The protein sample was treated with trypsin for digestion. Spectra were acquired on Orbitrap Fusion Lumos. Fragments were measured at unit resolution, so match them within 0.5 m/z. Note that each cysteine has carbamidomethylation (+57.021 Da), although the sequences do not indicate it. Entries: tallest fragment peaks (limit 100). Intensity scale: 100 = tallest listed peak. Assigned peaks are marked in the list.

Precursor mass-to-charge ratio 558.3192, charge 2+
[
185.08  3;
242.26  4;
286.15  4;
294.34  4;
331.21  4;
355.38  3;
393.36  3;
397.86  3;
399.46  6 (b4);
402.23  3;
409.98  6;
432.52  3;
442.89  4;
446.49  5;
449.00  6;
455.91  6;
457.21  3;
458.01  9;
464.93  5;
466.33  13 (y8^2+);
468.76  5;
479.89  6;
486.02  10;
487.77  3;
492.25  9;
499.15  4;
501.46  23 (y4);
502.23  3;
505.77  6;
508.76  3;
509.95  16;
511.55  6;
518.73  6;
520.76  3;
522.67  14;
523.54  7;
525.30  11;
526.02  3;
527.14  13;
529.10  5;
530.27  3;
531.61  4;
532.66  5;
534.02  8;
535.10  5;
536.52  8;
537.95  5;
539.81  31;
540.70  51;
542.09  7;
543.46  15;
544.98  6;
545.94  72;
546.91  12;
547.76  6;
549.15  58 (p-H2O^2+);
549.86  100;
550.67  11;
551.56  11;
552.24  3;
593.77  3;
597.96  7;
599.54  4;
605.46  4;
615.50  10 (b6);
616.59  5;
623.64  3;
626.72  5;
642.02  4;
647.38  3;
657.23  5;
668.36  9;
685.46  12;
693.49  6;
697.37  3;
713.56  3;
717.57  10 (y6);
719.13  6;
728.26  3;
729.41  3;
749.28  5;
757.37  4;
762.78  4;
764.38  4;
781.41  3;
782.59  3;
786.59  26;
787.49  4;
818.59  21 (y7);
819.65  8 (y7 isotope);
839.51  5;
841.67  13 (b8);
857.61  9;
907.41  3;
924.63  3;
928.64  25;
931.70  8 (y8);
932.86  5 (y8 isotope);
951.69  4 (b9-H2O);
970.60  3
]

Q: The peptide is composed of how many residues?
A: It has 10 residues.

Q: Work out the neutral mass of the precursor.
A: Mass (neutral) 1114.624 Da, computed as (m/z − 1.00728) × 2.

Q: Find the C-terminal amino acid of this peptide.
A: K, lysine.

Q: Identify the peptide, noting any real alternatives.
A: ALLTTDPEKK 0.99